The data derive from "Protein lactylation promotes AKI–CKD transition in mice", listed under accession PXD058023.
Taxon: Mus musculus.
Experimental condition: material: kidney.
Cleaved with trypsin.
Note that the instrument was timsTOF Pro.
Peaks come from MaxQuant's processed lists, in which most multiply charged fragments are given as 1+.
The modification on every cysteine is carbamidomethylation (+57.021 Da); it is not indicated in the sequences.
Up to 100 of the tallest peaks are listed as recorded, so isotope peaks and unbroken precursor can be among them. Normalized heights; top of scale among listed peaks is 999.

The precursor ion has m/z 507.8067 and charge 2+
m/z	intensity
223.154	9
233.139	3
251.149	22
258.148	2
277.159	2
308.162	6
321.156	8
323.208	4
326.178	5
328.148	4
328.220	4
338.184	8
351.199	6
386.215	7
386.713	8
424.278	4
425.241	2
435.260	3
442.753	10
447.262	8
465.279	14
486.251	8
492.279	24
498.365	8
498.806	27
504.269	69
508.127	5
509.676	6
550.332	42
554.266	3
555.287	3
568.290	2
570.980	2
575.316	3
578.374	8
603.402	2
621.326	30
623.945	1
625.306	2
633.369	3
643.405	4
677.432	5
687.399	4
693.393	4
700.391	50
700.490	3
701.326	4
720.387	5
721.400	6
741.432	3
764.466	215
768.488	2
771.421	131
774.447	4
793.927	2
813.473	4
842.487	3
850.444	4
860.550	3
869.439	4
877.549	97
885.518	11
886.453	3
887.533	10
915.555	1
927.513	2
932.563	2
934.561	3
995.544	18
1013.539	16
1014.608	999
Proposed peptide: HLK(+86.04)IVYR (90%)
Formula: C48H79N13O11
Calculated monoisotopic mass: 1013.6022 Da
Share of listed intensity explained: 72%
Protein match: Large ribosomal subunit protein eL37 (Rpl37, Q9D823)
Location: 66-72
Measured neutral mass: 1013.599 Da
Peak identities: 223.154: a2, 233.139: b2-H2O, 251.149: b2, 321.156: y2-NH3, 338.184: y2, 465.279: b3, 498.806: parent-H2O^2+, 550.332: y4, 677.432: b5, 764.466: y5, 877.549: y6, 1014.608: parent